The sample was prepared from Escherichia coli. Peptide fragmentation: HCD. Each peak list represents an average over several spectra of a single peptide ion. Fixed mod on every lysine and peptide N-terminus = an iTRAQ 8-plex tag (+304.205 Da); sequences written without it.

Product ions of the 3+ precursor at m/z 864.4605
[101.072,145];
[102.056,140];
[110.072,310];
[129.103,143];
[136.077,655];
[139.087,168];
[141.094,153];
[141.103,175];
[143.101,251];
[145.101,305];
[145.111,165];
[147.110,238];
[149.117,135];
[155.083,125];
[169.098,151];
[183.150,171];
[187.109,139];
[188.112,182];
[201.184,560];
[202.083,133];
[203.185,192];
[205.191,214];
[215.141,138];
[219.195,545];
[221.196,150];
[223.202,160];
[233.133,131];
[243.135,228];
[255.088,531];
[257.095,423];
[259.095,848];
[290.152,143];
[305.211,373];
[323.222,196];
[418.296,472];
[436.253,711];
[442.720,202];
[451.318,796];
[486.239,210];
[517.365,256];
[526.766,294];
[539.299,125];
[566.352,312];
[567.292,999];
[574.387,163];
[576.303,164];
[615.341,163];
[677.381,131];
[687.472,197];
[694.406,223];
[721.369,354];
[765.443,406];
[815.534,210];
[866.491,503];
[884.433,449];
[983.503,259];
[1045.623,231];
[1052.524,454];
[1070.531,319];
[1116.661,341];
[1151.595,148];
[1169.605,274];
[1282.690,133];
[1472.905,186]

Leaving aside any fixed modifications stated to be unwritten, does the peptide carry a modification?
No, nothing to report.

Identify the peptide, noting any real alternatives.
MMPGYVSVLESNLTAQDK (firm, 99%)

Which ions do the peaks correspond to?
imm(Q)	101.072
imm(E)	102.056
imm(Y)	136.077
tag ion	305.211
b1	436.253
y1	451.318
a2	539.299
y2	566.352
b2	567.292
y3-NH3	677.381
y3	694.406
b4	721.369
y4	765.443
y5	866.491
b5	884.433
b6	983.503
b7-H2O	1052.524
b7	1070.531
b8-H2O	1151.595
b8	1169.605
b9	1282.690

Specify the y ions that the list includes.
y1, y2, y3, y4 and y5.